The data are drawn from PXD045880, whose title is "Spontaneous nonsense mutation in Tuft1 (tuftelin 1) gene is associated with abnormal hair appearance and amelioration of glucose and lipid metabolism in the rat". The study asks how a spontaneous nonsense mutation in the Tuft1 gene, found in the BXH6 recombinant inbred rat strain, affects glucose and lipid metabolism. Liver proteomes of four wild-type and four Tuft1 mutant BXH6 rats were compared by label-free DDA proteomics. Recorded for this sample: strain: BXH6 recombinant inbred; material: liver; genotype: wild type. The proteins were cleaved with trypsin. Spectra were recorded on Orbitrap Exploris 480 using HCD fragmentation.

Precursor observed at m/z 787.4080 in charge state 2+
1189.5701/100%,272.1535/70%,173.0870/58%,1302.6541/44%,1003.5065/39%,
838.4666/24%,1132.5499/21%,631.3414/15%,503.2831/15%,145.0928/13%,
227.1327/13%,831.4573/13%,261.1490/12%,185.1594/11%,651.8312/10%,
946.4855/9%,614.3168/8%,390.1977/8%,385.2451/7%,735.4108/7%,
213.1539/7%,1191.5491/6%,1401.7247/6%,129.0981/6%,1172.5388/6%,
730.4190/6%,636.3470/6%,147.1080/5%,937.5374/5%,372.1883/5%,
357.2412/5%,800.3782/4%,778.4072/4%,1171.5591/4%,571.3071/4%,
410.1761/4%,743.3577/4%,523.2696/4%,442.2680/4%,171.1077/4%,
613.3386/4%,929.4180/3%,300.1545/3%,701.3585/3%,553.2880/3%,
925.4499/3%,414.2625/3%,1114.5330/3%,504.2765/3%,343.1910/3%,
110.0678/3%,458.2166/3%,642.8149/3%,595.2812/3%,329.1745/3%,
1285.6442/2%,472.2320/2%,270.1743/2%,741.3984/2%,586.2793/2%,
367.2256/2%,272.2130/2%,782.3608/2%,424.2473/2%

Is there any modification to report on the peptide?
No.

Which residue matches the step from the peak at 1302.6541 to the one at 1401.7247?
A residue mass of 99.0684, that of valine (V), matches the observed gap of 99.0706.

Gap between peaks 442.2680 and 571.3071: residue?
The residue mass of glutamate (E) is 129.0426, which matches the gap of 129.0391.

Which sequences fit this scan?
TAVLGEGDTVQLENK
ID confidence: 0.99
Could also be: none

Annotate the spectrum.
LGE internal (300.1545), y3-H2O (372.1883), b4 (385.2451), y3 (390.1977), b5 (442.2680), y4 (503.2831), b6 (571.3071), y11-H2O^2 (586.2793), y5-NH3 (614.3168), y5 (631.3414), y12^2 (651.8312), y13^2 (701.3585), b8 (743.3577), parent-H2O^2 (778.4072), y7 (831.4573), y8 (946.4855), y9 (1003.5065), y10-H2O (1114.5330), y10 (1132.5499), y11-H2O (1171.5591), y11-NH3 (1172.5388), y11 (1189.5701), y12 (1302.6541), y13 (1401.7247)

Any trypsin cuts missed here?
No.

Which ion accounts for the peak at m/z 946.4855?
Peak m/z 946.4855 -> y8: the last 8 residues (DTVQLENK), charge 1+.